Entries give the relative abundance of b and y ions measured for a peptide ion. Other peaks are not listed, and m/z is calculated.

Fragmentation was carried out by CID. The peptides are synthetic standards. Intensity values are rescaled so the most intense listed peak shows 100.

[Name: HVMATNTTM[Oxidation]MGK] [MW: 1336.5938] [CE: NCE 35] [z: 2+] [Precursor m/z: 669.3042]
Peak m/z,Rel. Int.,Annotation
237.135,25.0,b2
335.175,3.0,y3
368.175,3.0,b3
439.212,5.0,b4
482.210,2.0,y4
540.260,3.0,b5
583.258,3.0,y5
600.775,3.0,y11++
654.303,3.0,b6
684.305,3.0,y6
755.350,3.0,b7
798.348,6.0,y7
856.398,2.0,b8
899.396,13.0,y8
970.433,22.0,y9
1003.434,3.0,b9
1101.474,100.0,y10
1134.474,4.0,b10
1191.495,3.0,b11
1200.542,11.0,y11

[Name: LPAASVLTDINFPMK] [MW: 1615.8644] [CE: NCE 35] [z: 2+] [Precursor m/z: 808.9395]
Peak m/z,Rel. Int.,Annotation
278.153,2.0,y2
282.181,7.0,b3
353.218,9.0,b4
375.206,32.0,y3
440.250,6.0,b5
483.242,2.0,y8++
522.274,21.0,y4
539.319,26.0,b6
589.318,4.0,y10++
632.834,3.0,y11++
636.317,20.0,y5
652.403,21.0,b7
668.352,2.0,y12++
703.871,2.0,y13++
749.401,28.0,y6
752.397,47.0,y14++
753.451,17.0,b8
864.428,37.0,y7
868.477,17.0,b9
965.476,88.0,y8
981.562,12.0,b10
1078.560,100.0,y9
1095.604,9.0,b11
1177.629,28.0,y10
1242.673,28.0,b12
1264.661,39.0,y11
1335.698,11.0,y12
1406.735,10.0,y13
1470.766,5.0,b14

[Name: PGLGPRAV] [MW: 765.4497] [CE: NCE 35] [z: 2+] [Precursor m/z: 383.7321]
Peak m/z,Rel. Int.,Annotation
155.081,50.0,b2
221.642,1.0,y4++
268.166,29.0,b3
289.674,5.0,b6++
306.695,6.0,y6++
325.187,29.0,b4
335.206,6.0,y7++
442.277,43.0,y4
499.299,100.0,y5
578.341,1.0,b6
612.383,47.0,y6
649.378,2.0,b7
669.404,57.0,y7

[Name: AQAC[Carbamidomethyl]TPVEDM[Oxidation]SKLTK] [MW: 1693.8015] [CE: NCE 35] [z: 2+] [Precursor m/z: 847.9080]
Peak m/z,Rel. Int.,Annotation
271.140,8.3,b3
361.245,6.2,y3
431.171,4.2,b4
489.340,4.2,y4
532.218,8.3,b5
582.302,4.2,y10++
632.826,4.2,y11++
667.789,2.1,b12++
712.842,18.8,y12++
723.407,20.8,y6
724.331,8.3,b13++
728.340,4.2,b7
748.360,47.9,y13++
774.855,8.3,b14++
812.389,6.2,y14++
838.434,81.2,y7
967.477,14.6,y8
972.409,8.3,b9
1066.545,4.2,y9
1163.598,100.0,y10
1206.477,2.1,b11
1264.645,29.2,y11
1334.572,2.1,b12
1424.676,6.2,y12
1447.656,4.2,b13
1495.713,10.4,y13
1548.703,2.1,b14

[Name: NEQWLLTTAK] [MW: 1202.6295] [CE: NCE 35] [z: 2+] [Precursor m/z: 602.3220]
Peak m/z,Rel. Int.,Annotation
218.150,4.0,y2
244.093,23.0,b2
319.198,19.0,y3
372.151,33.0,b3
416.750,3.0,y7++
420.245,75.0,y4
480.779,13.0,y8++
533.329,54.0,y5
545.301,16.0,y9++
558.231,42.0,b4
646.413,59.0,y6
671.315,27.0,b5
784.399,41.0,b6
832.493,100.0,y7
885.446,13.0,b7
960.551,89.0,y8
986.494,3.0,b8
1057.531,6.0,b9
1089.594,1.0,y9

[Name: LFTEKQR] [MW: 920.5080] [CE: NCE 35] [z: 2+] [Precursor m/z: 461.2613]
Peak m/z,Rel. Int.,Annotation
175.119,6.0,y1
261.160,20.0,b2
303.178,11.0,y2
331.185,76.0,y5++
362.207,7.0,b3
404.719,58.0,y6++
431.272,32.0,y3
491.250,3.0,b4
560.315,20.0,y4
619.345,3.0,b5
661.363,100.0,y5
747.404,5.0,b6
808.431,5.0,y6

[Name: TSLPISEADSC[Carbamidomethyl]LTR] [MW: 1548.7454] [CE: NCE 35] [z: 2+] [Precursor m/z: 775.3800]
Peak m/z,Rel. Int.,Annotation
276.167,1.0,y2
389.251,1.0,y3
512.308,2.0,b5
549.281,3.0,y4
599.340,1.0,b6
624.798,100.0,y11++
636.313,5.0,y5
681.340,14.0,y12++
728.383,2.0,b7
751.340,7.0,y6
822.377,10.0,y7
914.447,3.0,b9
951.420,6.0,y8
1038.452,16.0,y9
1151.536,2.0,y10
1248.589,21.0,y11
1274.593,1.0,b12

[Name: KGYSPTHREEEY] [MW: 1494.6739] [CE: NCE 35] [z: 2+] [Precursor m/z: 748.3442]
Peak m/z,Rel. Int.,Annotation
311.124,2.0,y2
349.187,6.0,b3
431.688,2.0,y6++
436.219,9.0,b4
440.166,3.0,y3
528.765,11.0,b9++
530.738,19.0,y8++
569.209,1.0,y4
574.254,10.0,y9++
593.286,56.0,b10++
634.320,4.0,b6
655.786,10.0,y10++
657.807,100.0,b11++
684.297,78.0,y11++
725.310,24.0,y5
771.378,9.0,b7
862.369,13.0,y6
927.480,6.0,b8
963.417,7.0,y7
1056.522,4.0,b9
1060.469,62.0,y8
1147.501,28.0,y9
1185.565,3.0,b10
1310.565,6.0,y10
1314.607,2.0,b11
1367.586,14.0,y11

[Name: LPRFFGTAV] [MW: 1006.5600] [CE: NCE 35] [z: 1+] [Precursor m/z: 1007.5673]
Peak m/z,Rel. Int.,Annotation
367.245,10.0,b3
514.314,6.0,b4
641.329,4.0,y6
661.382,7.0,b5
718.404,8.0,b6
797.430,100.0,y7
819.451,8.0,b7
890.488,40.0,b8
894.483,9.0,y8

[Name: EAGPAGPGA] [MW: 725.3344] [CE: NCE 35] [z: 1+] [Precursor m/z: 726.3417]
Peak m/z,Rel. Int.,Annotation
244.129,18.0,y3
301.151,37.0,y4
355.161,4.0,b4
372.188,1.0,y5
426.198,16.0,b5
469.241,60.0,y6
483.220,77.0,b6
526.262,100.0,y7
580.273,4.0,b7
597.299,3.0,y8
637.294,15.0,b8

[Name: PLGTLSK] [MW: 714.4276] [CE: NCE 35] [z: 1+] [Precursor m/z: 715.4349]
Peak m/z,Rel. Int.,Annotation
211.144,8.8,b2
234.145,7.4,y2
268.166,30.9,b3
347.229,32.3,y3
369.213,52.9,b4
448.277,20.6,y4
482.297,70.6,b5
505.298,100.0,y5
569.329,88.2,b6
618.382,27.9,y6

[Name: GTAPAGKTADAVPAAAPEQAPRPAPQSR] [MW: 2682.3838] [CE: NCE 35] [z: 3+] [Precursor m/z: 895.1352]
Peak m/z,Rel. Int.,Annotation
455.225,2.0,b6
490.275,1.0,y9++
554.305,10.0,y10++
583.320,2.0,b7
640.336,2.0,b15++
655.352,3.0,y6
667.352,7.0,y12++
684.367,4.0,b8
702.871,7.0,y13++
738.389,4.0,y14++
755.405,4.0,b9
773.908,2.0,y15++
788.902,1.0,b18++
811.453,10.0,y7
822.434,100.0,y16++
852.931,3.0,b19++
870.432,9.0,b10
871.968,14.0,y17++
907.487,43.0,y18++
908.506,20.0,y8
941.469,3.0,b11
965.000,30.0,y19++
1000.519,34.0,y20++
1015.027,1.0,b22++
1040.537,12.0,b12
1051.043,80.0,y21++
1107.602,1.0,y10
1115.090,9.0,y22++
1143.601,17.0,y23++
1179.120,2.0,y24++
1227.646,12.0,y25++
1255.143,2.0,b27++
1350.701,1.0,b16

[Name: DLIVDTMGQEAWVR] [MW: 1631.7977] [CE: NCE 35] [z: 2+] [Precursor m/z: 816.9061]
Peak m/z,Rel. Int.,Annotation
274.187,11.0,y2
342.202,12.0,b3
441.271,10.0,b4
460.267,44.0,y3
531.304,26.0,y4
556.298,10.0,b5
646.309,5.0,y11++
657.345,10.0,b6
660.346,26.0,y5
702.851,13.0,y12++
788.405,43.0,y6
845.426,100.0,y7
973.466,12.0,b9
976.467,35.0,y8
1077.515,32.0,y9
1102.509,13.0,b10
1173.546,25.0,b11
1192.542,60.0,y10
1291.610,12.0,y11
1359.625,15.0,b12
1458.693,15.0,b13